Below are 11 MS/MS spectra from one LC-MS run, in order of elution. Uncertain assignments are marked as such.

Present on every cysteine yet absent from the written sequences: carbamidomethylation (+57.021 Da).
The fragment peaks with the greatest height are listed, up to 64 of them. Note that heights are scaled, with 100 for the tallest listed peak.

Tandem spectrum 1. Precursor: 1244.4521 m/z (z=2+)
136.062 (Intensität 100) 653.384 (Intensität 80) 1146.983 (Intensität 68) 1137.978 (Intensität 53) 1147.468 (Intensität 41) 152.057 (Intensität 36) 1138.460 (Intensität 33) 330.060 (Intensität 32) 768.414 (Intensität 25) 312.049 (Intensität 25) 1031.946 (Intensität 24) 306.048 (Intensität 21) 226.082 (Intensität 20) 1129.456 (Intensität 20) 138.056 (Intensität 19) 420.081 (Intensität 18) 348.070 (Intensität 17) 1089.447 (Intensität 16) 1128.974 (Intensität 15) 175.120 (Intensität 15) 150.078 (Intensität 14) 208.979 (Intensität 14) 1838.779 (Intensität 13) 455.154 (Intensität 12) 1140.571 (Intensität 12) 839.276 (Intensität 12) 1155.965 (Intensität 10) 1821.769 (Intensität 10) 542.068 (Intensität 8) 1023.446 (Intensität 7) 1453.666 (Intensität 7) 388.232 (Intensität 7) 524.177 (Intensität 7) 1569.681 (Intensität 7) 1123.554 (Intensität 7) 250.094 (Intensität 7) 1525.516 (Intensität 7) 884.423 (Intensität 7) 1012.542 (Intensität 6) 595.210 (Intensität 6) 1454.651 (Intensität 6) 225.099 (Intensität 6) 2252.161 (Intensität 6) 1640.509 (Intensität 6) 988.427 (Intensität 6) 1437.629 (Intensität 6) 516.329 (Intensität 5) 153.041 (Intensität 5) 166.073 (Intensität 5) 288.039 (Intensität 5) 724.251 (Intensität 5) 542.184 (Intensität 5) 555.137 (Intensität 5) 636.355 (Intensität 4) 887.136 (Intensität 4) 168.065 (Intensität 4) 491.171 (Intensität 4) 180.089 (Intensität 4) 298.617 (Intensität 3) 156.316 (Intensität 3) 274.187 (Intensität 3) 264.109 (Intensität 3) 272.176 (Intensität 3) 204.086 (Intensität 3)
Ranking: {"DDSHS[+79.9663]AEDS[+79.9663]EDEKDDHKNVR": "good"}
Chemical formula: C90H140N30O49P2; Calculated mass: 2486.8861 Da; Precursor error: +1.4 ppm
Peaks accounted for:
| m/z | ion |
|---|---|
| 175.120 | y1+ |
| 274.187 | y2+ |
| 388.232 | y3+ |
| 455.154 | b4+ |
| 516.329 | y4+ |
| 524.177 | b5-H3PO4+ |
| 595.210 | b6-H3PO4+ |
| 636.355 | y5-NH3+ |
| 653.384 | y5+ |
| 724.251 | b7-H3PO4+ |
| 768.414 | y6+ |
| 839.276 | b8-H3PO4+ |
| 1123.554 | y9-NH3+ |
| 1140.571 | y9+ |
| 1453.666 | y12-H3PO4+ |

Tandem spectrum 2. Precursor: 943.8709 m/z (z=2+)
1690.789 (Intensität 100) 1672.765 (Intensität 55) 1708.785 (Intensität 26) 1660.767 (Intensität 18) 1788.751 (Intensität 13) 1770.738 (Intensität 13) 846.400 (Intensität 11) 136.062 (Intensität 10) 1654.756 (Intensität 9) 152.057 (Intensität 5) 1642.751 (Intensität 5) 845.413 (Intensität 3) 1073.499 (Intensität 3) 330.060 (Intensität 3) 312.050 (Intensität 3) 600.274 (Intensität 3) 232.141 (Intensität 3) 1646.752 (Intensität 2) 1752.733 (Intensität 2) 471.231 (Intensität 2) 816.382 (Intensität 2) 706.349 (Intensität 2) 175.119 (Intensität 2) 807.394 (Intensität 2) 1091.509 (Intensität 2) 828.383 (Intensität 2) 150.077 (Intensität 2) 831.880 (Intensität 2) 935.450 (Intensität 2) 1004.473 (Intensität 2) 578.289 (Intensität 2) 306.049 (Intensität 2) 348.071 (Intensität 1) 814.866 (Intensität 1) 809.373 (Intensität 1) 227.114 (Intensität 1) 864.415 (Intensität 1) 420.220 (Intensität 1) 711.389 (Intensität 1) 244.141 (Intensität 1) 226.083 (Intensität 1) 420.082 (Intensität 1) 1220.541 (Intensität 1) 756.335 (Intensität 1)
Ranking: {"SRTGS[+79.9663]ESS[+79.9663]QTGASATSGR": "tentative", "SRT[+79.9663]GSESS[+79.9663]QTGASATSGR": "speculative", "SRTGS[+79.9663]ES[+79.9663]SQTGASATSGR": "speculative", "SRT[+79.9663]GSES[+79.9663]SQTGASATSGR": "speculative"}
Peaks accounted for, assuming the first:
| m/z | ion |
|---|---|
| 175.119 | y1+ |
| 227.114 | b2-NH3+ |
| 232.141 | y2+ |
| 244.141 | b2+ |
| 420.220 | y4+ |
| 471.231 | b5-H3PO4+ |
| 578.289 | y6+ |
| 600.274 | b6-H3PO4+ |
| 706.349 | y8+ |
| 807.394 | y9+ |
| 935.450 | y10+ |
| 1004.473 | y11-H3PO4+ |
| 1091.509 | y12-H3PO4+ |
| 1220.541 | y13-H3PO4+ |

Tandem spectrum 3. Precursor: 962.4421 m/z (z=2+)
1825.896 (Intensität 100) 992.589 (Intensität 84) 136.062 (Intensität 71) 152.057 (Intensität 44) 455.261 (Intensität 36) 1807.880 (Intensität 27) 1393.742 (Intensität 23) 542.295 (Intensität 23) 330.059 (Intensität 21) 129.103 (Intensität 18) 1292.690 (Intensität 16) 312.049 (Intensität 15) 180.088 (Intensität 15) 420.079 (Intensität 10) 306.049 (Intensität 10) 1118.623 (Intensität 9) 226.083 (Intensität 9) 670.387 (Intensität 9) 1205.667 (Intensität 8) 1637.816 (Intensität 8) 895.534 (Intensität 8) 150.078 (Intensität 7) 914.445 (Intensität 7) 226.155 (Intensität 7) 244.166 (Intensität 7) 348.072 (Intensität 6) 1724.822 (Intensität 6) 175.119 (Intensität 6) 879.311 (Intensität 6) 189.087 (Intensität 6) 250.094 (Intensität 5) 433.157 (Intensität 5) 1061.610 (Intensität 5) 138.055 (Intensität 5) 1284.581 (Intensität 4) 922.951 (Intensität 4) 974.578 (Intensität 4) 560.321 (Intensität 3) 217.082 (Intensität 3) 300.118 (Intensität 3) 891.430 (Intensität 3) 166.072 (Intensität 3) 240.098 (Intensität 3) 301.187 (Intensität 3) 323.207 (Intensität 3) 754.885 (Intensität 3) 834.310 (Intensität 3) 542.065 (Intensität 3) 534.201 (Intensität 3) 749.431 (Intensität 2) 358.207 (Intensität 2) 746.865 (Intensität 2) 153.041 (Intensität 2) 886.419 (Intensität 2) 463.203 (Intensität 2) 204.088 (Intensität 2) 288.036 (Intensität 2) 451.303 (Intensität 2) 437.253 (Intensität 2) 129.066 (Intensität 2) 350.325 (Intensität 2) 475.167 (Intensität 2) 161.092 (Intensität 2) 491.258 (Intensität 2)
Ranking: {"TSEDTSSGS[+79.9663]PPKKSPGGPK": "good"}
Chemical formula: C76H127N22O34P; Calculated mass: 1922.8623 Da; Precursor error: +3.8 ppm
Peaks accounted for:
| m/z | ion |
|---|---|
| 129.103 | y1-H2O+ |
| 161.092 | a2+ |
| 189.087 | b2+ |
| 226.155 | y2-H2O+ |
| 244.166 | y2+ |
| 300.118 | b3-H2O+ |
| 301.187 | y3+ |
| 323.207 | internal PPK |
| 358.207 | y4+ |
| 433.157 | b4+ |
| 451.303 | internal PPKK |
| 455.261 | y5+ |
| 534.201 | b5+ |
| 542.295 | y6+ |
| 670.387 | y7+ |
| 754.885 | y16-H3PO4++ |
| 834.310 | b9-H3PO4+ |
| 895.534 | y9+ |
| 974.578 | y10-H2O+ |
| 992.589 | y10+ |
| 1061.610 | y11-H3PO4+ |
| 1118.623 | y12-H3PO4+ |
| 1205.667 | y13-H3PO4+ |
| 1292.690 | y14-H3PO4+ |
| 1393.742 | y15-H3PO4+ |
| 1637.816 | y17-H3PO4+ |

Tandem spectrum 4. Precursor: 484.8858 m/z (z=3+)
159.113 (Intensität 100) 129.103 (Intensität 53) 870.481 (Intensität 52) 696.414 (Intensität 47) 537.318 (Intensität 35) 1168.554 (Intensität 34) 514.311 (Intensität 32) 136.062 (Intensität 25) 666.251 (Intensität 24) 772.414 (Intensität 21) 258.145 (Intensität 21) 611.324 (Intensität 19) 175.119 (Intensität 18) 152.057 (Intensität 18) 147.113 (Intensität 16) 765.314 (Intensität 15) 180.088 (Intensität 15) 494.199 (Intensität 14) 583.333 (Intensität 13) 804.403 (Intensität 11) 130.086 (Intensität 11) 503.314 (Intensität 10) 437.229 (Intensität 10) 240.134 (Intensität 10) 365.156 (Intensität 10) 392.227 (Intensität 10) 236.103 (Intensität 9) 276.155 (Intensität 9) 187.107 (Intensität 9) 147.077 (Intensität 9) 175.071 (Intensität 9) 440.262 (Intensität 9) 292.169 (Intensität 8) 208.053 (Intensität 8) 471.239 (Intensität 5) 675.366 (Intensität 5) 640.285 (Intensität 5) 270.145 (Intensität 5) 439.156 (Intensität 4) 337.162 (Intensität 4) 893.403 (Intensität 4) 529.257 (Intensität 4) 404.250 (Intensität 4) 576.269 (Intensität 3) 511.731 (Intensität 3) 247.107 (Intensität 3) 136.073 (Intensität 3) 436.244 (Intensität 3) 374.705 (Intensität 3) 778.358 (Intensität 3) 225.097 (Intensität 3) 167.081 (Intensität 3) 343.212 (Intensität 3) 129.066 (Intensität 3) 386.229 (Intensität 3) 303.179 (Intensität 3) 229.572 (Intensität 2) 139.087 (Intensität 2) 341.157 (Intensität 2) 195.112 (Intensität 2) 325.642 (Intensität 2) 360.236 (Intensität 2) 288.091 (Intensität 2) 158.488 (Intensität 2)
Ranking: {"SVS[+79.9663]ASHEGDVKEK": "tentative", "SVSAS[+79.9663]HEGDVKEK": "speculative"}
Peaks accounted for, assuming the first:
| m/z | ion |
|---|---|
| 129.103 | y1-H2O+ |
| 130.086 | y1-NH3+ |
| 147.113 | y1+ |
| 159.113 | a2+ |
| 187.107 | b2+ |
| 258.145 | y2-H2O+ |
| 276.155 | y2+ |
| 404.250 | y3+ |
| 439.156 | internal HEGD |
| 471.239 | y8++ |
| 503.314 | y4+ |
| 675.366 | y6+ |
| 804.403 | y7+ |
| 1168.554 | y11-H3PO4+ |

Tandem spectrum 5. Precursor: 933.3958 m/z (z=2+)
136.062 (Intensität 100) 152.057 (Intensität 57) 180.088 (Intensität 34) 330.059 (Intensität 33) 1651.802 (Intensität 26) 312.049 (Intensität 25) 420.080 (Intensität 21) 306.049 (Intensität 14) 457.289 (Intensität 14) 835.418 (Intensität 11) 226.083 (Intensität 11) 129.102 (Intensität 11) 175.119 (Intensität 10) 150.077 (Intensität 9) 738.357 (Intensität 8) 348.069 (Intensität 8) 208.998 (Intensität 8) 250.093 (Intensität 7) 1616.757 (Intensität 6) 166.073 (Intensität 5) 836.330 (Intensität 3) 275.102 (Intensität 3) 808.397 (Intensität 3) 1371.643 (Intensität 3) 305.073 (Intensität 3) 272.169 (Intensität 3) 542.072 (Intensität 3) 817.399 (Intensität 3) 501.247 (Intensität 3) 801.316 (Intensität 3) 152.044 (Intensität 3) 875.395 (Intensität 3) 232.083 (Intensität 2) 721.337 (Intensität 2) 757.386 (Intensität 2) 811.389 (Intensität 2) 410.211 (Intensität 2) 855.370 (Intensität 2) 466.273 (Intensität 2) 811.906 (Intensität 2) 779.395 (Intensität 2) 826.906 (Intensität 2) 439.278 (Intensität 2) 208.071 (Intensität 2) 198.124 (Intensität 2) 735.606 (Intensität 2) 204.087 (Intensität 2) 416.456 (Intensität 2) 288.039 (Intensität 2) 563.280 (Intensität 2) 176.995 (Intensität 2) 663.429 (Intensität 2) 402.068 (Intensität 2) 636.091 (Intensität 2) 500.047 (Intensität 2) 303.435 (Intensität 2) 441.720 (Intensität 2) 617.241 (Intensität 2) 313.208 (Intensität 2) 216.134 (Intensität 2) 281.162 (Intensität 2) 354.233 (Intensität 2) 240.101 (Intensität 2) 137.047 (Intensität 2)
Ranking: {"KST[+79.9663]GDSQNLGSSS[+79.9663]PGRK": "speculative", "KSTGDS[+79.9663]QNLGSSS[+79.9663]PGRK": "speculative", "KS[+79.9663]TGDSQNLGSSS[+79.9663]PGRK": "speculative"}
Peaks accounted for, assuming the first:
| m/z | ion |
|---|---|
| 129.102 | y1-H2O+ |
| 198.124 | b2-H2O+ |
| 216.134 | b2+ |
| 439.278 | y4-H2O+ |
| 457.289 | y4+ |
| 757.386 | y8-H3PO4+ |
| 855.370 | y8+ |
| 1371.643 | y14-H3PO4+ |

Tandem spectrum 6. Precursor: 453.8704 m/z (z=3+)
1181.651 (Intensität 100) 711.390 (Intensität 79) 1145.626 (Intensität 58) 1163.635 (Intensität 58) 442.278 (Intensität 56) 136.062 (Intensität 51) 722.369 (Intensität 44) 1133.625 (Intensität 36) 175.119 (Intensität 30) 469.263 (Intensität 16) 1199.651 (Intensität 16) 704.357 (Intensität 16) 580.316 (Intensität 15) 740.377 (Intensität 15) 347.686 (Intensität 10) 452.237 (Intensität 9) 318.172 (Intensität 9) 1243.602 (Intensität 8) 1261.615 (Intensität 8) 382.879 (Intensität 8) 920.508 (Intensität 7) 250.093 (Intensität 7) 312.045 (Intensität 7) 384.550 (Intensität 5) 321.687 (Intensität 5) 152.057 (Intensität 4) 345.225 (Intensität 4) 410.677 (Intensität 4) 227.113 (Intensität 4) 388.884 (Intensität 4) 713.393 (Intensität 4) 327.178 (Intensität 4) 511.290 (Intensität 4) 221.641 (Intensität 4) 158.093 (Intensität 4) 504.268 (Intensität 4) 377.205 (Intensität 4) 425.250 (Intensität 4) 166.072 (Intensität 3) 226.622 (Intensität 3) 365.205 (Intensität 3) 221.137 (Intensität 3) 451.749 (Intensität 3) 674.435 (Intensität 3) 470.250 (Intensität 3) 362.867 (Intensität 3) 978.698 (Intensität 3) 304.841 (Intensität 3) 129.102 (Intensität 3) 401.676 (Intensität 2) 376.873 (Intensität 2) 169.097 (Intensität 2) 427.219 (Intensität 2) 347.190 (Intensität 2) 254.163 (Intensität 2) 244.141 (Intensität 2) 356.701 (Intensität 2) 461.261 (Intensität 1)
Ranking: {"SRS[+79.9663]RPSS[+79.9663]PAVR": "fair", "SRSRPS[+79.9663]S[+79.9663]PAVR": "speculative"}
Peaks accounted for, assuming the first:
| m/z | ion |
|---|---|
| 158.093 | y1-NH3+ |
| 175.119 | y1+ |
| 221.641 | y4++ |
| 227.113 | b2-NH3+ |
| 244.141 | b2+ |
| 327.178 | b6-H3PO4++ |
| 345.225 | y3+ |
| 410.677 | b7-H3PO4++ |
| 425.250 | y4-NH3+ |
| 442.278 | y4+ |
| 469.263 | b4-H3PO4+ |

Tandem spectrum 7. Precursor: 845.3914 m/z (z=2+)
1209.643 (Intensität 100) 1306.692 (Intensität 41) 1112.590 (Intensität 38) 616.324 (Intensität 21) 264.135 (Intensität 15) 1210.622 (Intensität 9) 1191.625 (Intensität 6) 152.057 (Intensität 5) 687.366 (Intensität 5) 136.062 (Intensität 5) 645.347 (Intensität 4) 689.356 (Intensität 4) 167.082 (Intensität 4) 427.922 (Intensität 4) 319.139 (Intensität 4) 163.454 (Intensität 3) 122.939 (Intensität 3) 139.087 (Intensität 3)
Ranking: {"ESS[+79.9663]PPPAEKAPMVNR": "fair", "ES[+79.9663]SPPPAEKAPMVNR": "speculative"}
Peaks accounted for, assuming the first:
| m/z | ion |
|---|---|
| 616.324 | y5+ |
| 687.366 | y6+ |
| 1112.590 | y10+ |
| 1191.625 | y11-H2O+ |
| 1209.643 | y11+ |
| 1306.692 | y12+ |

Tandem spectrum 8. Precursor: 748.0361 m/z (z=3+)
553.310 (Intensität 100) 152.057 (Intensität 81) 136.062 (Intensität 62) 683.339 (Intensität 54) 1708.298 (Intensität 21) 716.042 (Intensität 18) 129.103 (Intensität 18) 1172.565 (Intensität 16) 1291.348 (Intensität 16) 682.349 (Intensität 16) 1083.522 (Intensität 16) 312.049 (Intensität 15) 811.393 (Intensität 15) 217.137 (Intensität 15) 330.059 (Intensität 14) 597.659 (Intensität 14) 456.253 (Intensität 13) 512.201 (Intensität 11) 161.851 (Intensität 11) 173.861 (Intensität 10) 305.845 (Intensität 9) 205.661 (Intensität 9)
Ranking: {"DRPVSQPS[+79.9663]LVGSKEEPPPSR": "fair", "DRPVSQPSLVGS[+79.9663]KEEPPPSR": "speculative"}
Peaks accounted for, assuming the first:
| m/z | ion |
|---|---|
| 456.253 | y4+ |
| 553.310 | y5+ |
| 682.349 | y6+ |
| 683.339 | b6+ |
| 811.393 | y7+ |
| 1083.522 | y10+ |

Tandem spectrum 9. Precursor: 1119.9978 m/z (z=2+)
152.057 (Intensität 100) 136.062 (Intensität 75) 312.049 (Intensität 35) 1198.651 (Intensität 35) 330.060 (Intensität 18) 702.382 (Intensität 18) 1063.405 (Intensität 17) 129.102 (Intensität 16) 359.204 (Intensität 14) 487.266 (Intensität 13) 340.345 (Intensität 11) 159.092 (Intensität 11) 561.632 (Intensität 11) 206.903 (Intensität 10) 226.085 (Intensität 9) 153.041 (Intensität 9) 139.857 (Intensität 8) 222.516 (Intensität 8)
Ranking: {"ATWGDGGDNS[+79.9663]PSNVVSKQPSR": "tentative", "AT[+79.9663]WGDGGDNSPSNVVSKQPSR": "speculative"}
Peaks accounted for, assuming the first:
| m/z | ion |
|---|---|
| 159.092 | immonium W |
| 359.204 | y3+ |
| 487.266 | y4+ |
| 702.382 | y6+ |
| 1198.651 | y11+ |

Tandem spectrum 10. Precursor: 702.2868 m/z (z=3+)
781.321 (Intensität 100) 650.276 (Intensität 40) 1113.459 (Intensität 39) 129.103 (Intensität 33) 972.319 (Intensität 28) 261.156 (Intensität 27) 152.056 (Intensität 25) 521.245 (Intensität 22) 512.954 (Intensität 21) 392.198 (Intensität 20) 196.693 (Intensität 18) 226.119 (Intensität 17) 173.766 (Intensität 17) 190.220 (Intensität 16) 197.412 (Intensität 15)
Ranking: {"S[+79.9663]DANRASSGGGGGGLMEEMNK": "tentative", "SDANRAS[+79.9663]SGGGGGGLMEEMNK": "speculative", "SDANRASS[+79.9663]GGGGGGLMEEMNK": "speculative"}
Peaks accounted for, assuming the first:
| m/z | ion |
|---|---|
| 129.103 | y1-H2O+ |
| 261.156 | y2+ |
| 392.198 | y3+ |
| 521.245 | y4+ |
| 650.276 | y5+ |
| 781.321 | y6+ |
| 1113.459 | b14-H3PO4+ |

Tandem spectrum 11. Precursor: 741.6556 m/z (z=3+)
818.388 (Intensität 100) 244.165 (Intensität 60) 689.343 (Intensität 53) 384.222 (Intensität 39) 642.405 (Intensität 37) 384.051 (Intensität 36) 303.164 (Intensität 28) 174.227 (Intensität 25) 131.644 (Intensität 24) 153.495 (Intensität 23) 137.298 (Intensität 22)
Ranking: {"SSKAS[+79.9663]LGS[+79.9663]LEGEVEAEASSPK": "speculative", "S[+79.9663]SKAS[+79.9663]LGSLEGEVEAEASSPK": "speculative", "S[+79.9663]S[+79.9663]KASLGSLEGEVEAEASSPK": "speculative", "SS[+79.9663]KAS[+79.9663]LGSLEGEVEAEASSPK": "speculative"}
Peaks accounted for, assuming the first:
| m/z | ion |
|---|---|
| 244.165 | y2+ |
| 303.164 | b3+ |
| 689.343 | y7+ |
| 818.388 | y8+ |

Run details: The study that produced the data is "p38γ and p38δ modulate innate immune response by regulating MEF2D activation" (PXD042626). Source organism: Mus musculus. The study asks which substrates the alternative p38 kinases p38γ and p38δ phosphorylate in LPS-stimulated macrophages, using mice expressing kinase-inactive p38γ and lacking p38δ (KIKO), double knockout mice and wild type. Peritoneal macrophages, unstimulated or LPS-stimulated, were compared by phosphoproteomics in triplicate. Peritoneal macrophage lysate (0.5 mg) reduced with TCEP, alkylated with chloroacetamide, trypsin digested; TiO2 phosphopeptide enrichment, HLB desalting; nano reversed-phase LC 240-min gradient, Q Exactive, top-12 data-dependent HCD; PEAKS search. Protein digestion was performed with trypsin. The experiment used Q Exactive HF as its mass spectrometer.